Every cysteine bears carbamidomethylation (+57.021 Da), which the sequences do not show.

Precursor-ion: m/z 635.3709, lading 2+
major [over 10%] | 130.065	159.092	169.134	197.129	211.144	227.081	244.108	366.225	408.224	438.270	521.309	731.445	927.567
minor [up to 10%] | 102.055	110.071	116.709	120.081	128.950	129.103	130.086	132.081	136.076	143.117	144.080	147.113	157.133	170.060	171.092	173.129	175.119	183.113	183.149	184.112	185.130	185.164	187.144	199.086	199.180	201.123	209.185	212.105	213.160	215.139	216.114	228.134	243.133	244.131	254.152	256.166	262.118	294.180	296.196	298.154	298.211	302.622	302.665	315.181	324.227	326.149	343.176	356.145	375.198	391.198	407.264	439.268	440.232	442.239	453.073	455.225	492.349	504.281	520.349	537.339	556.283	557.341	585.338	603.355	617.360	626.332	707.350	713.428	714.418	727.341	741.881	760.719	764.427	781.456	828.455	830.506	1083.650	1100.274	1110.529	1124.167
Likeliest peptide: WGVPVPLLNFK (prob. 99%)
Mods: none
Chemical formula: C64H96N14O13
Intensity explained: 68%
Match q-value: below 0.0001
Measured neutral mass: 1268.727 Da
Interpreted peaks: y1+ (147.11) | y2+ (294.18) | y3+ (408.22) | y4+ (521.31) | y6+ (731.45) | y6++ (366.23) | y7+ (830.51) | y8+ (927.57) | y10+ (1083.65) | b2+ (244.11) | b3+ (343.18) | b4+ (440.23) | y1-H2O+ (129.10) | y1-NH3+ (130.09) | y3-NH3+ (391.20) | y4-NH3+ (504.28) | y5-NH3+ (617.36) | y6-NH3+ (714.42) | a2+ (216.11) | a3+ (315.18) | internal VP-CO (169.13) | internal PL-CO (183.15) | internal VP (197.13) | internal PL (211.14) | internal LN (228.13) | internal GVP (254.15) | internal NF (262.12) | internal VPV (296.20) | internal PLL (324.23) | internal PVPL (407.26) | internal PLLN (438.27) | internal PVPLL (520.35) | internal PLLNF (585.34) | imm F (120.08) | imm W (159.09)

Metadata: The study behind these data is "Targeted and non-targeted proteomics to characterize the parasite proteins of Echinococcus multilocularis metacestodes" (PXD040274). Source organism: Echinococcus multilocularis. Recorded for this sample: material: metacestode vesicle tissue; method: nanoLC C18, Q Exactive, data-dependent label-free. Digest: trypsin. Fragmentation type: HCD.